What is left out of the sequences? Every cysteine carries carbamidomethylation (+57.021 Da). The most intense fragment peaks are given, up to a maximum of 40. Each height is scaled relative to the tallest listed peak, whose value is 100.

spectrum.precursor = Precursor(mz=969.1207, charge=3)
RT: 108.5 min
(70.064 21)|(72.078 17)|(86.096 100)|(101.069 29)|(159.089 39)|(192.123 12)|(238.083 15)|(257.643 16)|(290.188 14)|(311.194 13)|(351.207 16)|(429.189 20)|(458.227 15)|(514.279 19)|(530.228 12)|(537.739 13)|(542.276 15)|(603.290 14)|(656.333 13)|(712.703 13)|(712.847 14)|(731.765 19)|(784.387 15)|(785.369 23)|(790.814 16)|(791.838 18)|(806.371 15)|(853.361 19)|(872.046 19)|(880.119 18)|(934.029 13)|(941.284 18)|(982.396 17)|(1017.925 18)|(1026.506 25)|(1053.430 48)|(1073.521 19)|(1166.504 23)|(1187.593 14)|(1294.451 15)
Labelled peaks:
853.361  y7
982.396  y8
1053.430  y9
1166.504  y10
542.276  b5
785.369  b8
1026.506  b10
86.096  immonium L/I
101.069  immonium Q
159.089  immonium W
Putative IDs: {"IEDAIDGAIQWLDGNQLAEADEFEDK": "90%"}
Mods: none | Formula: C126H189N31O48 | Source protein: Heat shock 70 kDa protein 4 (L484_026327, W9R5Z5) | Residues whose order the peaks leave open: I1-I5, D6-A8, I9-Q10, W11-Q16, A20-K26

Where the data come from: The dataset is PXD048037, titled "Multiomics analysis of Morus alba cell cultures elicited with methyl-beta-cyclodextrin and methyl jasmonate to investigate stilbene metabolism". organism=Morus alba. The digesting enzyme was trypsin. The mass spectrometer used was 6550 iFunnel Q-TOF LC/MS, with CID as the fragmentation method.